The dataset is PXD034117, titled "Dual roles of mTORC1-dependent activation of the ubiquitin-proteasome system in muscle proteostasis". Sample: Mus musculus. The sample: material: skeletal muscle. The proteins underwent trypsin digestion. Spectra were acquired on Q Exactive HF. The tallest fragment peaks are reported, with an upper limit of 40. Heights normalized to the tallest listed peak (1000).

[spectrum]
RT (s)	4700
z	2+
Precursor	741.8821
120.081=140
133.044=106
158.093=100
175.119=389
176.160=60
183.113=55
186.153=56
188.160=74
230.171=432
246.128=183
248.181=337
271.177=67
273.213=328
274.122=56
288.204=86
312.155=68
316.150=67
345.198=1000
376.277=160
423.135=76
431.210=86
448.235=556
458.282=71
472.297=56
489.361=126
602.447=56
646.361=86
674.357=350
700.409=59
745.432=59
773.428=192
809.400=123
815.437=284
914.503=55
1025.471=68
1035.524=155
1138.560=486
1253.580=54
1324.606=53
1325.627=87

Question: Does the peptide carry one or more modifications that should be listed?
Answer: Yes. Modification(s): a TMT 6/10/11-plex tag on the N-terminus, deamidation on N1 and carbamidomethylation on C8.

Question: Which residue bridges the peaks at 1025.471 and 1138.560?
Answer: The gap amounts to 113.089; the matching residue is leucine or isoleucine (L/I) at residue mass 113.084.

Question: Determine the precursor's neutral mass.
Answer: Evaluating 2 × (m/z − 1.00728) gives 1481.750 Da.

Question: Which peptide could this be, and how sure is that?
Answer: [+229.1629]-N[+0.9840]LSEVFDC[+57.0215]IR
Reliability: confident

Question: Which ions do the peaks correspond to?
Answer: {"immonium F": 120.081, "immonium C(cam)": 133.044, "y1-NH3": 158.093, "y1": 175.119, "tag ion": 230.171, "int(C[+57.0215]I-CO)": 246.128, "y2-NH3": 271.177, "int(C[+57.0215]I)": 274.122, "y2": 288.204, "int(SEV)": 316.150, "b1": 345.198, "int(FDC[+57.0215])": 423.135, "y3-NH3": 431.210, "y3": 448.235, "b2": 458.282, "a4": 646.361, "b4": 674.357, "a5": 745.432, "b5": 773.428, "y6": 809.400, "y8": 1025.471, "b7": 1035.524, "y9": 1138.560}